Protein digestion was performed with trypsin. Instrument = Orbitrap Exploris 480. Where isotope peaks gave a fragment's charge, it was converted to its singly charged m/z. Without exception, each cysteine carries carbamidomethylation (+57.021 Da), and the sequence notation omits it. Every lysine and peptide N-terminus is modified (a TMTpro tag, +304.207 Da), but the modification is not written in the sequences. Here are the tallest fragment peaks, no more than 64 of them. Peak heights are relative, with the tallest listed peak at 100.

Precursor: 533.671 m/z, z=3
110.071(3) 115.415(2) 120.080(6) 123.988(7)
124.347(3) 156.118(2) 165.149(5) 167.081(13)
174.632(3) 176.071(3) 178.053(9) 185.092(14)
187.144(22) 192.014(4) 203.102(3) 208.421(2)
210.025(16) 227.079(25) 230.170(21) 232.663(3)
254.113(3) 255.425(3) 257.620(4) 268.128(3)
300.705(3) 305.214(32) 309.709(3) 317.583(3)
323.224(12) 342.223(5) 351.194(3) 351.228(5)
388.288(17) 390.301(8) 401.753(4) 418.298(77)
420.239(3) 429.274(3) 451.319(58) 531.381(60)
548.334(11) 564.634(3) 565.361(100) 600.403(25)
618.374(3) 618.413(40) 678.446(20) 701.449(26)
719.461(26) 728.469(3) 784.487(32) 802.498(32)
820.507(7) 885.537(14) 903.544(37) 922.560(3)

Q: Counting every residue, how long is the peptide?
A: Peptide length = 9 residues.

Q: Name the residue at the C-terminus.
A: Lysine, symbol K.

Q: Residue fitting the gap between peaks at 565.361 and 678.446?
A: Observed difference: 113.085. Matching residue: leucine or isoleucine (L/I). Residue mass: 113.084.

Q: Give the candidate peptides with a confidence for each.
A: IISTTTLNK
Probability correct: 99%
Not ruled out: none

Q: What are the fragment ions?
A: 185.09 internal TT-H2O | 203.10 internal TT | 305.21 tag ion | 390.30 a(1) | 418.30 b(1) | 451.32 y(1) | 531.38 b(2) | 548.33 y(2)-NH3 | 565.36 y(2) | 600.40 b(3)-H2O | 618.41 b(3) | 678.45 y(3) | 701.45 b(4)-H2O | 719.46 b(4) | 802.50 b(5)-H2O | 820.51 b(5) | 903.54 b(6)-H2O